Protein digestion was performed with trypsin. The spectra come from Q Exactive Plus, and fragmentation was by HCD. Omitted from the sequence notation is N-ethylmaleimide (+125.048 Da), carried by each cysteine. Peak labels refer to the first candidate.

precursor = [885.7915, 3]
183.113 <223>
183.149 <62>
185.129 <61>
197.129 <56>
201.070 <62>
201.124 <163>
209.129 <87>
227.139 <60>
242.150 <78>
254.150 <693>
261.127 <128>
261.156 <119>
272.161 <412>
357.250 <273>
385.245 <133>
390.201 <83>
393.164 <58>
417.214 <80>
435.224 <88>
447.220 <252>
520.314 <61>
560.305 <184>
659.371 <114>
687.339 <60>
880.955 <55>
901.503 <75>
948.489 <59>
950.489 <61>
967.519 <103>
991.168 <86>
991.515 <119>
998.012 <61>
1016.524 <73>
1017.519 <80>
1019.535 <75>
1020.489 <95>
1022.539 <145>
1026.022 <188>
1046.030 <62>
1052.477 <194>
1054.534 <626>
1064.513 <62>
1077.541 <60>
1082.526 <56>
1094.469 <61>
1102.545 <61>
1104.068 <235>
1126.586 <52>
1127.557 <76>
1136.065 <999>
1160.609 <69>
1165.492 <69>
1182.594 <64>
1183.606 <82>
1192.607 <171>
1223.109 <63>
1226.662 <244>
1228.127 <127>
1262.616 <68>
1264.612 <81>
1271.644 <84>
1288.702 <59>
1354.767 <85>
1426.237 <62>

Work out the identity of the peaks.
- 183.113: b2-H2O
- 185.129: int. AI
- 201.124: b2
- 254.150: b3-H2O
- 261.127: int. M[+15.9949]L
- 261.156: y3
- 272.161: b3
- 357.250: a4
- 385.245: b4
- 390.201: y4
- 435.224: int. SAIY
- 447.220: y5
- 560.305: y6
- 659.371: y7
- 901.503: y9
- 1016.524: y10
- 1017.519: y10 isotope
- 1022.539: y20-CH4SO++
- 1026.022: y19++
- 1046.030: y20-NH3++
- 1054.534: y20++
- 1104.068: y21-CH4SO++
- 1127.557: y21-NH3++
- 1136.065: y21++
- 1160.609: y22-CH4SO++
- 1183.606: y22-H2O++
- 1192.607: y22++
- 1226.662: y12
- 1228.127: y23++
- 1271.644: y24++
- 1354.767: y13

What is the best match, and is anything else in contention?
LSAIYGGTYM[+15.9949]LDKPIDEIVLGEGGK
Reliability: near certain, 99%

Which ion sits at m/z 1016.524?
That's y10 at m/z 1016.524, in other words the last 10 residues (DEIVLGEGGK), charge 1+.

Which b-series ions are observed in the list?
b2, b3 and b4.